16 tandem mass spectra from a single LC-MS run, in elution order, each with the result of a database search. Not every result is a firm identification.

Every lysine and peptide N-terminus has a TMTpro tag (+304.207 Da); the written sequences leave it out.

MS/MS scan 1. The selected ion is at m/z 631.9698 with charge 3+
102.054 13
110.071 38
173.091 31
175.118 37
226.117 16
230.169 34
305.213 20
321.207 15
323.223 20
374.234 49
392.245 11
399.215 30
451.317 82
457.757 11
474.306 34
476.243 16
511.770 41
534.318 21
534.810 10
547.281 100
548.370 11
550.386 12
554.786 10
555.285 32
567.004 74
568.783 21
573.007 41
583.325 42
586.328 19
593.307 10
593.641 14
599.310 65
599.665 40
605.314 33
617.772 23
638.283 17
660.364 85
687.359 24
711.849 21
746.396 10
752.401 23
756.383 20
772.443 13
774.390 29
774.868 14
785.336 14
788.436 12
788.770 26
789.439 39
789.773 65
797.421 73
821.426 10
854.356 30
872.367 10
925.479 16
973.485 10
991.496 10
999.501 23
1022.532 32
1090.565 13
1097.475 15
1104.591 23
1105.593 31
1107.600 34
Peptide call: S(+79.97)PSESPQHIAATER
Chance of being right: 0.95
What each peak is:
mz,ion
102.05,imm E
110.07,imm H
173.09,int AT
175.12,y1
226.12,int PQ
305.21,whole tag
399.22,y7²⁺
476.24,y4
511.77,y9²⁺
547.28,y5
555.29,y10²⁺
568.78,b8-H3PO4²⁺
599.31,precursor-H3PO4³⁺
617.77,b8²⁺
638.28,b3-H2O
660.36,y6
687.36,b4-H3PO4
711.85,y13²⁺
774.39,b5-H3PO4
785.34,b4
797.42,y7
854.36,b5-H2O
872.37,b5
925.48,y8
999.50,b7-H3PO4
1022.53,y9
1097.48,b7

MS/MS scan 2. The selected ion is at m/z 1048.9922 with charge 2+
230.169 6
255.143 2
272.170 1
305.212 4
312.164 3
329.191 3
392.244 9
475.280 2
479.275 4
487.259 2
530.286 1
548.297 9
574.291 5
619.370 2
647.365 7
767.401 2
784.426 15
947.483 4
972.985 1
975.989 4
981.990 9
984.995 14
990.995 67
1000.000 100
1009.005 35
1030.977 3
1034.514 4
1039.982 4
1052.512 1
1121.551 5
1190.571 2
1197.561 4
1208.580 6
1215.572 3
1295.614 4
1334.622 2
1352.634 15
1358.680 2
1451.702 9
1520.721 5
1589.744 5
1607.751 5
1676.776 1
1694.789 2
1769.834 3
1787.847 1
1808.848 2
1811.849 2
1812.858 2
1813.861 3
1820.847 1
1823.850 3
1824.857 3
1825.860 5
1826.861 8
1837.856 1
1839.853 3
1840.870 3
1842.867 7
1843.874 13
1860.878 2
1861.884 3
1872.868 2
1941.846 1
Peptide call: SSS(+79.97)VGSSSSYPISSAGPR
Chance of being right: 0.99
What each peak is:
mz,ion
255.14,y2-NH3
272.17,y2
305.21,whole tag
312.16,y3-NH3
329.19,y3
392.24,b1
479.28,b2
487.26,y5
548.30,b3-H3PO4
574.29,y6
647.37,b4-H3PO4
767.40,y8-NH3
784.43,y8
947.48,y9
1000.00,precursor-H3PO4²⁺
1034.51,y10
1039.98,precursor-H2O²⁺
1052.51,b9-H3PO4
1121.55,y11
1190.57,y12-H2O
1208.58,y12
1215.57,b10-H3PO4
1295.61,y13
1334.62,y14-H2O
1352.63,y14
1451.70,y15
1520.72,y16-H3PO4
1607.75,y17-H3PO4

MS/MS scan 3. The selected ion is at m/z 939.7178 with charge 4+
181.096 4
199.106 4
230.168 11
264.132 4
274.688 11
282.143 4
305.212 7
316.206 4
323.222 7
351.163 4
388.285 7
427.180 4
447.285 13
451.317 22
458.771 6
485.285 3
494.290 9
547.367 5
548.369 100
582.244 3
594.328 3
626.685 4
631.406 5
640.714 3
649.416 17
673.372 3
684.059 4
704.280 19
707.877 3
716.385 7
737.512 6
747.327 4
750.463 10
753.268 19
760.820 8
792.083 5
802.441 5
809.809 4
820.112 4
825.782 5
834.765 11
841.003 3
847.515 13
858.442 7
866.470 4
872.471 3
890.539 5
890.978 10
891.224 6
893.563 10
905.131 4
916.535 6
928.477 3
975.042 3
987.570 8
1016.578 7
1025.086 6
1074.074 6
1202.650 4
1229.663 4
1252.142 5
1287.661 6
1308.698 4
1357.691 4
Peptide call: KSS(+79.97)PKEEVAS(+79.97)EPEEAAS(+79.97)PTTPK
Chance of being right: 0.85
Alternatives: KS(+79.97)SPKEEVAS(+79.97)EPEEAAS(+79.97)PTTPK (0.10)
The peaks do not settle the modification site.
What each peak is, taking the likeliest candidate:
mz,ion
181.10,int PT-H2O
199.11,int PT
274.69,y2²⁺
305.21,whole tag
316.21,y3-H2O²⁺
427.18,int PEEA
447.29,b3-H3PO4²⁺
451.32,y1
458.77,y6-H3PO4²⁺
494.29,y7-H3PO4²⁺
548.37,y2
594.33,y9-H3PO4²⁺
626.69,b8³⁺
631.41,y3-H2O
649.42,y3
737.51,b1
750.46,y4
841.00,b7-H3PO4²⁺
847.52,y5
890.54,b8-H3PO4²⁺
893.56,b3-H3PO4
916.54,y6-H3PO4
975.04,b9²⁺
987.57,y7-H3PO4
1074.07,b11-H3PO4²⁺

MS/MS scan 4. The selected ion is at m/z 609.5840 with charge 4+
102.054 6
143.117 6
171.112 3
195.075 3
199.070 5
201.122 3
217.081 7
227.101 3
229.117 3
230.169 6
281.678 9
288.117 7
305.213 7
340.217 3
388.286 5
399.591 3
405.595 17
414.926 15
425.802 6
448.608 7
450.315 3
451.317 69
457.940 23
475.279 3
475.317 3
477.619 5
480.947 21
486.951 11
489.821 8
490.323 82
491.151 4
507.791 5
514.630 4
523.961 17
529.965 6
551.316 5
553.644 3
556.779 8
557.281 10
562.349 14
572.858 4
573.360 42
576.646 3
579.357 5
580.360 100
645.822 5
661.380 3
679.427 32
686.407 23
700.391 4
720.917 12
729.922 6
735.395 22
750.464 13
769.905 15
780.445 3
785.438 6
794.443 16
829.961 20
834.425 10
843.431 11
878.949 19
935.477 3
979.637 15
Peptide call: KLEPS(+79.97)PESEAVEK
Chance of being right: 0.98
What each peak is:
mz,ion
102.05,imm E
143.12,int AV-CO
171.11,int AV
199.07,int ES-H2O
201.12,int VE-CO
217.08,int ES
227.10,int EP
229.12,int VE
281.68,y2-H2O²⁺
288.12,int SEA
305.21,whole tag
340.22,y3²⁺
425.80,b2²⁺
451.32,y1
490.32,b3²⁺
491.15,int EPS(+79.97)P
562.35,y2-H2O
573.36,b5-H3PO4²⁺
580.36,y2
679.43,y3
686.41,b7-H3PO4²⁺
729.92,b8-H3PO4²⁺
735.40,b7²⁺
750.46,y4
769.91,b8-H2O²⁺
794.44,b9-H3PO4²⁺
829.96,b10-H3PO4²⁺
834.43,b9-H2O²⁺
843.43,b9²⁺
878.95,b10²⁺
979.64,b3

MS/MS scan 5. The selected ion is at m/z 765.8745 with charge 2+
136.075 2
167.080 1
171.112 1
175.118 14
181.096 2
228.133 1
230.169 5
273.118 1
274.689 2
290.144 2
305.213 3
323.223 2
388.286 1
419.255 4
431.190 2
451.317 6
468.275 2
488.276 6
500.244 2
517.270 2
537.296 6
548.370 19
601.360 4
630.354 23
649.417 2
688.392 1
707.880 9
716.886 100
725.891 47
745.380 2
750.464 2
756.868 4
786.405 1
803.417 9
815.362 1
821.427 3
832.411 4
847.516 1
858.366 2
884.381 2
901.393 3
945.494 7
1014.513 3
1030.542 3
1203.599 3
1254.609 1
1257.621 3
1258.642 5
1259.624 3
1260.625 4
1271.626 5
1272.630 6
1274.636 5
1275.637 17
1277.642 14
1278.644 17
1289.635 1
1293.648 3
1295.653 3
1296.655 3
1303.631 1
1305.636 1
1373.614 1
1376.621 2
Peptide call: NS(+79.97)LSDLNIDR
Chance of being right: 0.99
What each peak is:
mz,ion
175.12,y1
228.13,int LN
273.12,y2-NH3
290.14,y2
305.21,whole tag
419.26,b1
488.28,b2-H3PO4
500.24,y4-NH3
517.27,y4
601.36,b3-H3PO4
630.35,y5
688.39,b4-H3PO4
716.89,precursor-H3PO4²⁺
745.38,y6
756.87,precursor-H2O²⁺
803.42,b5-H3PO4
832.41,y7
901.39,b5
945.49,y8
1014.51,y9-H3PO4
1030.54,b7-H3PO4
1258.64,b9-H3PO4

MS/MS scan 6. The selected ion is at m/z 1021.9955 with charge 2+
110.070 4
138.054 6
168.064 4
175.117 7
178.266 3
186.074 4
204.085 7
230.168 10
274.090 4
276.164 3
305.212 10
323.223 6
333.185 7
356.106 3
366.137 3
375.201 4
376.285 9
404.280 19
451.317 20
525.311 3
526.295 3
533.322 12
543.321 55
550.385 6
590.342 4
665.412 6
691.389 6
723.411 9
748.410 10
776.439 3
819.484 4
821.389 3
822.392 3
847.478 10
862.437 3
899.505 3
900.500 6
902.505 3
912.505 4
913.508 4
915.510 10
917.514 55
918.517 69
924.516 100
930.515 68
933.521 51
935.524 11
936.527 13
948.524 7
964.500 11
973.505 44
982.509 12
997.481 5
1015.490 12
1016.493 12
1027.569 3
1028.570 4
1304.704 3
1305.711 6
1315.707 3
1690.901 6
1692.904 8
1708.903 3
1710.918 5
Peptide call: VQ(+0.98)GT(+79.97)GVTPPPT(+79.97)PLGTR
Chance of being right: 0.70
What each peak is:
mz,ion
175.12,y1
276.16,y2
305.21,whole tag
333.19,y3
376.29,a1
404.28,b1
525.31,y5-H2O
526.30,y5-NH3
533.32,b2
543.32,y5
590.34,b3
723.41,y7-H3PO4
821.39,y7
917.51,y9-H3PO4
930.52,b7-H3PO4
997.48,y9-H2O
1015.49,y9
1016.49,y9 13C
1027.57,b8-H3PO4
1028.57,b8-H3PO4 13C

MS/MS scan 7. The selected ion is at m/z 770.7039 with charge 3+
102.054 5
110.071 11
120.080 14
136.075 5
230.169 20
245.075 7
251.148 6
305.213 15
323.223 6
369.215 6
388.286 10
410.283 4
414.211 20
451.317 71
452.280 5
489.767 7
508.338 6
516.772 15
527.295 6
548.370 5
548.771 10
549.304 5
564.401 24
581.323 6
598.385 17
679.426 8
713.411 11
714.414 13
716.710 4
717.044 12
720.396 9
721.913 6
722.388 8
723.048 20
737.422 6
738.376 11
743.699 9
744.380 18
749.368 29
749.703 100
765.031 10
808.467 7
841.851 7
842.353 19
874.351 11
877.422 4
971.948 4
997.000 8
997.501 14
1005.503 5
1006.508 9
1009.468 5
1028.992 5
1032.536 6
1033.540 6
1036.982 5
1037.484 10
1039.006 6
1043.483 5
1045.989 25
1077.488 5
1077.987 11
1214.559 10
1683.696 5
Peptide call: FERPM(+15.99)DY(+79.97)YEDLK
Chance of being right: 0.55
Alternatives: FERPM(+15.99)DYY(+79.97)EDLK (0.45)
The peaks do not settle the modification site.
What each peak is, taking the likeliest candidate:
mz,ion
102.05,imm E
120.08,imm F
136.08,imm Y
305.21,whole tag
369.22,b3²⁺
451.32,y1
452.28,b1
548.77,b6²⁺
564.40,y2
581.32,b2
679.43,y3
720.40,b3-NH3
737.42,b3
749.37,precursor-CH4SO³⁺
765.03,precursor-NH3³⁺
808.47,y4
1032.54,b6-CH4SO
1033.54,b6-CH4SO 13C
1214.56,y6

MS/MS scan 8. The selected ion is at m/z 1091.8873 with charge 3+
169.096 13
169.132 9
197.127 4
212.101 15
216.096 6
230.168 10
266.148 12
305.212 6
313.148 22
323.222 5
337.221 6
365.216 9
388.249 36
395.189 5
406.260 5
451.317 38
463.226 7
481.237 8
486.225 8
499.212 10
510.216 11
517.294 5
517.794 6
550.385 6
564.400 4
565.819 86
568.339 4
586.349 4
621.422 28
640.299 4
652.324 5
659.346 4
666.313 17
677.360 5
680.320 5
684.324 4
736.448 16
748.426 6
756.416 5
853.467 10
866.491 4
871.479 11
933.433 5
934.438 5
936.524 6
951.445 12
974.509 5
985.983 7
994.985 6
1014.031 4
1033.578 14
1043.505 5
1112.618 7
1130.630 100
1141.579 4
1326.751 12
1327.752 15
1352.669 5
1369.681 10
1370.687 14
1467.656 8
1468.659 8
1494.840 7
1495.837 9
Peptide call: T(+79.97)PTPSTPGDTQPNTPAPVPPAEDGIK
Chance of being right: 0.95
What each peak is:
mz,ion
169.10,int PA
169.13,int PV-CO
197.13,int PV
212.10,int PN
216.10,int NT
266.15,int PAP
305.21,whole tag
313.15,int PNT
365.22,int PAPV
395.19,int PPAE
451.32,y1
481.24,int PNTPA
486.23,b1
499.21,int PGDTQ
510.22,int PPAED
517.29,y7²⁺
517.79,y7²⁺ 13C
564.40,y2
565.82,y8²⁺
586.35,b3-H3PO4
621.42,y3
666.31,b3-H2O
684.32,b3
736.45,y4
871.48,b6-H3PO4
936.52,y6
951.45,b6-H2O
1033.58,y7
1112.62,y8-H2O
1130.63,y8
1326.75,y10
1327.75,y10 13C
1369.68,b11-H3PO4
1370.69,b11-H3PO4 13C
1467.66,b11
1468.66,b11 13C
1494.84,y12
1495.84,y12 13C

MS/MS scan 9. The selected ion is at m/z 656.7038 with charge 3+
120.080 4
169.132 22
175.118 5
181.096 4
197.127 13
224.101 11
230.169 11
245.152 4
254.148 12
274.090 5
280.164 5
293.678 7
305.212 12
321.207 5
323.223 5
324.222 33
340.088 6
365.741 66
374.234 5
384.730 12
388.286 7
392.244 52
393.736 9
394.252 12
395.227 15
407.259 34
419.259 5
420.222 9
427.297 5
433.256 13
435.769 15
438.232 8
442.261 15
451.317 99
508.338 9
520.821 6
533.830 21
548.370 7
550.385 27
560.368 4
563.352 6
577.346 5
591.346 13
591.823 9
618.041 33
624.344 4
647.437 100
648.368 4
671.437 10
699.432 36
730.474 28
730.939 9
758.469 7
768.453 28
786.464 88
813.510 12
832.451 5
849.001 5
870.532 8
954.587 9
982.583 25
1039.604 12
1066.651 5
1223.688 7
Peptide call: SPPLSPVGTT(+79.97)PVK
Chance of being right: 0.95
What each peak is:
mz,ion
169.13,int PV-CO
197.13,int PV
254.15,int PVG
305.21,whole tag
324.22,y3²⁺
340.09,int GTT(+79.97)
365.74,y4-H3PO4²⁺
392.24,b1
395.23,int PPLS
451.32,y1
550.39,y2
591.35,int PPLSPV
591.82,y8²⁺
647.44,y3
671.44,a4
699.43,b4
730.47,y4-H3PO4
758.47,a5
768.45,b5-H2O
786.46,b5
954.59,a7
982.58,b7
1039.60,b8
1223.69,b10-H3PO4

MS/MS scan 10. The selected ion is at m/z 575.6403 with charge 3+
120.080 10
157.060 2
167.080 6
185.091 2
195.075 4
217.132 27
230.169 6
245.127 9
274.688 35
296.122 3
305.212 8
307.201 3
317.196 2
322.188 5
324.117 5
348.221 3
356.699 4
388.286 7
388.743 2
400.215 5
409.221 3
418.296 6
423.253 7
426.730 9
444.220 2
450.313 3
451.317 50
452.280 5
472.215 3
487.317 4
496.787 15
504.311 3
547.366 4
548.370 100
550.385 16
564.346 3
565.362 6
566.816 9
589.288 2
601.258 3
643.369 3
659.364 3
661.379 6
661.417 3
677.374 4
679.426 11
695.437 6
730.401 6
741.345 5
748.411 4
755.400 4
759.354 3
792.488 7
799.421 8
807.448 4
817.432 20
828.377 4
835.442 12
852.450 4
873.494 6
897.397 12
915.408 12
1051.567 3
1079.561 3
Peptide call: IS(+79.97)SSSSPFPK
Chance of being right: 0.80
Alternatives: ISS(+79.97)SSSPFPK (0.15); ISSS(+79.97)SSPFPK (0.05)
The peaks do not settle the modification site.
What each peak is, taking the likeliest candidate:
mz,ion
120.08,imm F
167.08,int SP-H2O
185.09,int SP
217.13,int PF-CO
245.13,int PF
274.69,y2²⁺
305.21,whole tag
348.22,y3²⁺
418.30,b1
451.32,y1
487.32,b2-H3PO4
548.37,y2
661.38,b4-H3PO4
695.44,y3
741.35,b4-H2O
748.41,b5-H3PO4
759.35,b4
792.49,y4
828.38,b5-H2O
835.44,b6-H3PO4
915.41,b6-H2O
1079.56,b8-H3PO4

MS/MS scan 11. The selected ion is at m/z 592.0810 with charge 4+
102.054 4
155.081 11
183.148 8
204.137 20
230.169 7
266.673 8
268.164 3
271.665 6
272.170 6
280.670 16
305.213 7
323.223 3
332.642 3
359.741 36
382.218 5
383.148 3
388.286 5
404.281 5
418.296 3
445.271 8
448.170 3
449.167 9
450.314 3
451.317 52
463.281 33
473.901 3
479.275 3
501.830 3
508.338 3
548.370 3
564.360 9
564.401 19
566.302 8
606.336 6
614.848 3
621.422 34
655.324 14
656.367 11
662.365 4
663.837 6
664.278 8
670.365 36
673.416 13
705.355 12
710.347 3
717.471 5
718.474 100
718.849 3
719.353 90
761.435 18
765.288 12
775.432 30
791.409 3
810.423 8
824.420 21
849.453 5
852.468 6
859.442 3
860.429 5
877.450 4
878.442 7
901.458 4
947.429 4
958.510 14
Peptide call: GTPISES(+79.97)PRQPLPGLK
Chance of being right: 0.80
Alternatives: GTPIS(+79.97)ESPRQPLPGLK (0.15)
The peaks do not settle the modification site.
What each peak is, taking the likeliest candidate:
mz,ion
102.05,imm E
155.08,int PG
268.16,int LPG
305.21,whole tag
359.74,y4²⁺
382.22,int PRQ
445.27,b2-H2O
451.32,y1
463.28,b2
564.40,y2
606.34,b9-H3PO4²⁺
621.42,y3
655.32,b9²⁺
670.37,b10-H3PO4²⁺
673.42,b4
710.35,b10-H2O²⁺
718.47,y4
719.35,b10²⁺
775.43,b12-H3PO4²⁺
824.42,b12²⁺
852.47,b14-H3PO4²⁺
901.46,b14²⁺
958.51,b7-H3PO4

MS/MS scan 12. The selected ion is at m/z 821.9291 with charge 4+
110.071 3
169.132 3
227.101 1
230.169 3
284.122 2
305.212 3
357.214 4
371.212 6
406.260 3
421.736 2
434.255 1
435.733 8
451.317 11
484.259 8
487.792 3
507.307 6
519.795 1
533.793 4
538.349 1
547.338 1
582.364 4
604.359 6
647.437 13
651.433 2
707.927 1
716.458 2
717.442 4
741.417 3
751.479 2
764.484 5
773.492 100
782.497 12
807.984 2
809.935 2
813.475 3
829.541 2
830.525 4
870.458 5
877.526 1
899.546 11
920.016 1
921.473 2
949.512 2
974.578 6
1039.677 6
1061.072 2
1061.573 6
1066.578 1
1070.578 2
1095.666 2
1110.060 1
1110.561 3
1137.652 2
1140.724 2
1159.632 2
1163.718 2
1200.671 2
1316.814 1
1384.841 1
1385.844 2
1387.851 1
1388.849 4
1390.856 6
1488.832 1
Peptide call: ELGHEPVPADLGEVRT(+79.97)PEPPESLK
Chance of being right: 0.80
What each peak is:
mz,ion
110.07,imm H
284.12,int PAD
305.21,whole tag
371.21,b4²⁺
406.26,a1
434.26,b1
435.73,b5²⁺
451.32,y1
484.26,b6²⁺
487.79,y6²⁺
533.79,b7²⁺
547.34,b2
604.36,b3
651.43,y3
741.42,b4
870.46,b5
877.53,y5
974.58,y6
1061.07,y17-H3PO4²⁺
1066.58,b7
1110.06,y17²⁺
1110.56,y17²⁺ 13C
1200.67,y8

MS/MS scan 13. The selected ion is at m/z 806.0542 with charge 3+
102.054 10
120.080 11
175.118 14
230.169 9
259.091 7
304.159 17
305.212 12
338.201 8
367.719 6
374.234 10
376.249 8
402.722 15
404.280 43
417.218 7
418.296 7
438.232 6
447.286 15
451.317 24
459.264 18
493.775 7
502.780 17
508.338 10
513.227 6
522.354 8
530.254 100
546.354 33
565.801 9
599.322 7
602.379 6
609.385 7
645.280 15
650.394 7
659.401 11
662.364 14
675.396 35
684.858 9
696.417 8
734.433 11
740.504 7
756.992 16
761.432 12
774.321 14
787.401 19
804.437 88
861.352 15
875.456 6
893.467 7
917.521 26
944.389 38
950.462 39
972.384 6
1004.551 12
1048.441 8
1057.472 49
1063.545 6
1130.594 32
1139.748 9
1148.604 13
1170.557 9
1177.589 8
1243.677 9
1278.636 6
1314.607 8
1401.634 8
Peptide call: VPTGM(+15.99)SFTNIYSTLS(+79.97)GQGR
Chance of being right: 0.80
Alternatives: VPTGM(+15.99)SFTNIYST(+79.97)LSGQGR (0.05); VPTGM(+15.99)SFTNIYS(+79.97)TLSGQGR (0.05)
The peaks do not settle the modification site.
What each peak is, taking the likeliest candidate:
mz,ion
120.08,imm F
175.12,y1
305.21,whole tag
404.28,b1
417.22,y4
599.32,y6-H3PO4
602.38,b3
659.40,b4
787.40,y8-H3PO4
875.46,b6-H2O
893.47,b6
950.46,y9-H3PO4
1048.44,y9
1063.55,y10-H3PO4
1177.59,y11-H3PO4
1278.64,y12-H3PO4

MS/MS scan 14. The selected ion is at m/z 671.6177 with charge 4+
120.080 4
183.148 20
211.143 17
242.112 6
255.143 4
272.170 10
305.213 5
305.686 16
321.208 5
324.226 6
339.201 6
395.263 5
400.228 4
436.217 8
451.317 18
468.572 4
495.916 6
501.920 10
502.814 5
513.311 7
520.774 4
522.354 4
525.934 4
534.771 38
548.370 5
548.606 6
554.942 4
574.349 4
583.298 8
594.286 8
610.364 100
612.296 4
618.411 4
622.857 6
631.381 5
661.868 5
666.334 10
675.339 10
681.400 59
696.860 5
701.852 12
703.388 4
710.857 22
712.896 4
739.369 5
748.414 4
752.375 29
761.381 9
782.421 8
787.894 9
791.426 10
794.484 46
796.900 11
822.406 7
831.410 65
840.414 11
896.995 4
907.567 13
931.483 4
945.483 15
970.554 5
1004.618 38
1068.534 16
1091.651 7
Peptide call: TRS(+79.97)EPLPPSATASPLLAPLQPR
Chance of being right: 0.80
Alternatives: T(+79.97)RSEPLPPSATASPLLAPLQPR (0.20)
The peaks do not settle the modification site.
What each peak is, taking the likeliest candidate:
mz,ion
183.15,int PL-CO
211.14,int PL
255.14,y2-NH3
272.17,y2
305.21,whole tag
305.69,y5²⁺
324.23,int PLL
339.20,int PLQ
395.26,int PLLA
400.23,y3
502.81,y9²⁺
513.31,y4
534.77,b6²⁺
583.30,b7²⁺
610.36,y5
631.38,b3-H3PO4
661.87,b10-H3PO4²⁺
666.33,b9-H2O²⁺
675.34,b9²⁺
681.40,y6
701.85,b10-H2O²⁺
710.86,b10²⁺
752.38,b11-H2O²⁺
761.38,b11²⁺
787.89,b12-H2O²⁺
791.43,b13-H3PO4²⁺
794.48,y7
796.90,b12²⁺
831.41,b13-H2O²⁺
840.41,b13²⁺
907.57,y8
945.48,b15²⁺
970.55,b6-H3PO4
1004.62,y9
1068.53,b6
1091.65,y10

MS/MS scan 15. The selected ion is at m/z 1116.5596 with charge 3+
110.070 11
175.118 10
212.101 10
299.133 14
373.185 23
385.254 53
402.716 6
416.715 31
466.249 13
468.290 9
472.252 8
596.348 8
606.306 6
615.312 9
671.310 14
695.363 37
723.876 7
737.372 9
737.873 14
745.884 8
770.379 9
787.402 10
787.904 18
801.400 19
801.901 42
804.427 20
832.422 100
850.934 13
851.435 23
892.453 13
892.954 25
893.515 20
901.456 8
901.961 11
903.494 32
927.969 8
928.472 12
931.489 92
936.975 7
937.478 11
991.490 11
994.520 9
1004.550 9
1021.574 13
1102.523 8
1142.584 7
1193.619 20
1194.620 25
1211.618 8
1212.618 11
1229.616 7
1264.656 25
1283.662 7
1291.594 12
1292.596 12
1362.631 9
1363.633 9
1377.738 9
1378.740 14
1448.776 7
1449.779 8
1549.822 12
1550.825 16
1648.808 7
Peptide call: FGGEHVPNSPFQVTALAGDQPTVQT(+79.97)PLR
Chance of being right: 0.98
What each peak is:
mz,ion
110.07,imm H
175.12,y1
212.10,int PN
299.13,int PNS
373.19,int PFQ
385.25,y3
416.72,b5²⁺
466.25,b6²⁺
468.29,y4-H3PO4
472.25,int PFQV
596.35,y5-H3PO4
606.31,b9-H2O²⁺
615.31,b9²⁺
671.31,int PNSPFQ
695.36,b4
737.37,b11²⁺
737.87,b11²⁺ 13C
801.40,b12²⁺
804.43,a5
832.42,b5
850.93,b13²⁺
851.44,b13²⁺ 13C
892.45,b14-H2O²⁺
892.95,b14-H2O²⁺ 13C
893.52,y8-H3PO4
901.46,b14²⁺
901.96,b14²⁺ 13C
903.49,a6
927.97,b15-H2O²⁺
928.47,b15-H2O²⁺ 13C
931.49,b6
936.98,b15²⁺
937.48,b15²⁺ 13C
991.49,y8
1021.57,y9-H3PO4
1102.52,y9-NH3
1142.58,b8
1193.62,y11-H3PO4
1194.62,y11-H3PO4 13C
1229.62,b9
1264.66,y12-H3PO4
1291.59,y11
1292.60,y11 13C
1362.63,y12
1363.63,y12 13C
1377.74,y13-H3PO4
1378.74,y13-H3PO4 13C
1448.78,y14-H3PO4
1449.78,y14-H3PO4 13C
1549.82,y15-H3PO4
1550.83,y15-H3PO4 13C

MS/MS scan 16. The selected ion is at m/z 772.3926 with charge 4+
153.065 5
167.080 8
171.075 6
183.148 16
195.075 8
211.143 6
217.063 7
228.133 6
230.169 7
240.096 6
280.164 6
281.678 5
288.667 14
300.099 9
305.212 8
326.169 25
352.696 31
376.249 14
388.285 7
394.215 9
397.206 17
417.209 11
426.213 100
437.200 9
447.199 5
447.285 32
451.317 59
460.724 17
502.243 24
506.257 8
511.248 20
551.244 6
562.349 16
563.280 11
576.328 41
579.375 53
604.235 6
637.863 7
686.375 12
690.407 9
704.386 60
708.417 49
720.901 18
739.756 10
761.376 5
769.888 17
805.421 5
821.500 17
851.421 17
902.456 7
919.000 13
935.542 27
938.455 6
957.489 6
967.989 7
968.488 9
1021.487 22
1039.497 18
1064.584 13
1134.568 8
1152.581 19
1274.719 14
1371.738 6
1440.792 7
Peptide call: AAEQM(+15.99)STLPIDAPS(+79.97)PLENLEQK
Chance of being right: 0.99
What each peak is:
mz,ion
183.15,int LP-CO
211.14,int LP
228.13,int NL
281.68,y2-NH3²⁺
305.21,whole tag
326.17,int PID
376.25,b1
397.21,int PIDA
447.29,b2
451.32,y1
562.35,y2-NH3
576.33,b3
579.38,y2
604.24,int PS(+79.97)PLE
637.86,y8²⁺
686.38,b4-H2O
690.41,y3-H2O
704.39,b4
708.42,y3
720.90,y10-H3PO4²⁺
761.38,y10-NH3²⁺
769.89,y10²⁺
821.50,y4
851.42,b5
919.00,y14-H3PO4²⁺
935.54,y5
938.46,b6
967.99,y14²⁺
968.49,y14²⁺ 13C
1021.49,b7-H2O
1039.50,b7
1064.58,y6
1134.57,b8-H2O
1152.58,b8
1274.72,y8
1440.79,y10-H3PO4

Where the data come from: Sample details: fraction: 5. Digestion was done with trypsin. Fragmentation was done with HCD.